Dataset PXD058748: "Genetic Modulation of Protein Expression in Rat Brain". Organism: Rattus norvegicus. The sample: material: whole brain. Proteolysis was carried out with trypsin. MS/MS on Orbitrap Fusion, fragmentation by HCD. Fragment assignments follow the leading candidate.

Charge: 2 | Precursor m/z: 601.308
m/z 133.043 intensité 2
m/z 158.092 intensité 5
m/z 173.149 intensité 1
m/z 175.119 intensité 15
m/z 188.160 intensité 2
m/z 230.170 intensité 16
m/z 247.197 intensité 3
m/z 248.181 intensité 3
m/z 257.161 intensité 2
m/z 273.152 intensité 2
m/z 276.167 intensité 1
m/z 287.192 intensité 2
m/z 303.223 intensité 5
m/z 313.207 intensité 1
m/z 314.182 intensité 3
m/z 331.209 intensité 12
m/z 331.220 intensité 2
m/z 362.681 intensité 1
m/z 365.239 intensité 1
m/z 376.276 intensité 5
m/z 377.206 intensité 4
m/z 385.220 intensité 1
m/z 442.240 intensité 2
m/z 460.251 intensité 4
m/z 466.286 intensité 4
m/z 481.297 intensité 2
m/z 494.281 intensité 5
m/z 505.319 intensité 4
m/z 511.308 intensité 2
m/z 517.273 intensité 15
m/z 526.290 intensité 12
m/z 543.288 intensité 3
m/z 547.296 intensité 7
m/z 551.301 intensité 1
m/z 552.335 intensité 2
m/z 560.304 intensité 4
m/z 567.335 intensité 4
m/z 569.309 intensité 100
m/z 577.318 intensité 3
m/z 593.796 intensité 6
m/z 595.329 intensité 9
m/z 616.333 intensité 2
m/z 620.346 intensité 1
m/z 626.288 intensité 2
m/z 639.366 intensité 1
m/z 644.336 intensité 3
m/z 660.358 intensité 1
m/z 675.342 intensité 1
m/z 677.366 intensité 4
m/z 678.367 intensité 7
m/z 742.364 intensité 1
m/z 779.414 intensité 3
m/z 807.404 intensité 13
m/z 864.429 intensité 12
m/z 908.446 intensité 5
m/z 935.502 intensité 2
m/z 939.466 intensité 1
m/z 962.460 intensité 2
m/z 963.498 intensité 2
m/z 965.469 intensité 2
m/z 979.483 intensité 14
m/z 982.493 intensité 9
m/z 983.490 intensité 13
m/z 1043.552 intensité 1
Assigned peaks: y1+ +R (175.119) | y3+ +GV (331.209) | y4+ +E (460.251) | b1+ +[+229.1629]-T (331.220) | b2+ +Y (494.281) | b3+ +T (595.329) | b4+ +M[+15.9949] (742.364) | y1-NH3+ (158.092) | y2-NH3+ (257.161) | y3-NH3+ (314.182) | y4-H2O+ (442.240) | y5-CH4SO+ (543.288) | y6-CH4SO+ (644.336) | y7-CH4SO+ (807.404) | b3-H2O+ (577.318) | b4-CH4SO+ (678.367) | b6-CH4SO+ (864.429) | b7-CH4SO+ (963.498) | a1+ (303.223) | a2+ (466.286) | a3+ (567.335) | precursor-CH4SO++ (569.309) | whole tag (230.170)
Proposed sequence: [+229.1629]-TYTM[+15.9949]EGVR
Est. probability: 99%
Lower-ranked matches: -
Mods: a TMT 6/10/11-plex tag on the N-terminus and oxidation on M4
Formula: C48[13C]4H85N12[15N]O17S
Monoisotopic mass: 1200.6012 Da
Explained intensity: 60%
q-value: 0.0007
Protein: Kinesin-like protein (Kif3b, A0ABK0LAF7)
Order not fixed by the main ion series: G6-V7